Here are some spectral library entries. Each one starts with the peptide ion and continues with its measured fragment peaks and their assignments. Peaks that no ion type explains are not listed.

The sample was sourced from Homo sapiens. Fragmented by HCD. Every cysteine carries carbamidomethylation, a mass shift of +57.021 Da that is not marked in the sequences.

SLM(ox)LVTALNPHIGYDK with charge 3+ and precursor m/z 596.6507
110.072  20 immonium H
129.103  28 y1-H2O
130.086  19 y1-NH3
136.076  26 immonium Y
147.113  34 y1
173.093  22 TA internal
173.129  100 a2
183.113  11 b2-H2O
185.165  22 LV-CO internal
201.124  41 b2
213.160  14 LV internal
228.134  9 LN internal
233.132  34 LM(ox)-CO internal
235.119  9 PH internal
244.129  19 y2-H2O
261.126  27 LM(ox) internal
286.177  9 TAL internal
348.159  30 b3
360.195  24 M(ox)LV internal
415.214  15 y7^2+
461.245  11 b4
482.225  21 y4
564.295  9 y10^2+
614.820  23 y11^2+
664.354  13 y12^2+
732.368  19 y6
829.421  64 y7
943.464  19 y8
1056.548  16 y9
1127.585  13 y10
1228.634  23 y11
Confidence in the match: 0.99